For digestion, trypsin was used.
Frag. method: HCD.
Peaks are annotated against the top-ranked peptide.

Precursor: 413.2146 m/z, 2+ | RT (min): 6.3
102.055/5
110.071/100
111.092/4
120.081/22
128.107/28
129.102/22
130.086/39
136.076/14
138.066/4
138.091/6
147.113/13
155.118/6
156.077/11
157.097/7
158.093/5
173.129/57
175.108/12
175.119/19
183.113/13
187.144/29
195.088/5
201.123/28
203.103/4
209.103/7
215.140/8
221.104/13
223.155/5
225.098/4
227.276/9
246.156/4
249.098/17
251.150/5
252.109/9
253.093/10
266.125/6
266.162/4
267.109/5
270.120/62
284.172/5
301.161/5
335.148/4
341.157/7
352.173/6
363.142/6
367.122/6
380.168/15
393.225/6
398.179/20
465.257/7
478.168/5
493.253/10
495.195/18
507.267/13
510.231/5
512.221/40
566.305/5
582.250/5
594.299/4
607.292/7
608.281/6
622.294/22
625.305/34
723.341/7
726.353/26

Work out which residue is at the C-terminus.
Asparagine, symbol N.

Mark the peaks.
270.12	y(2)+
341.16	y(3)+
398.18	y(4)+
512.22	y(5)+
625.31	y(6)+
726.35	y(7)+
201.12	b(2)+
252.11	y(2)-H2O+
253.09	y(2)-NH3+
380.17	y(4)-H2O+
495.20	y(5)-NH3+
608.28	y(6)-NH3+
183.11	b(2)-H2O+
173.13	a(2)+
187.14	int. TI-CO
209.10	int. AH
215.14	int. TI
266.13	int. GAH
110.07	H immonium

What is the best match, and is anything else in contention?
VTINGAHN (confidence 99%)

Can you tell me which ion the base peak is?
The peak at m/z 110.071 is H immonium: the immonium ion of histidine.

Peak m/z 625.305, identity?
It is y(6)+ at m/z 625.305: the last 6 residues (INGAHN), charge 1+.

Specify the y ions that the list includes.
y2, y3, y4, y5, y6 and y7.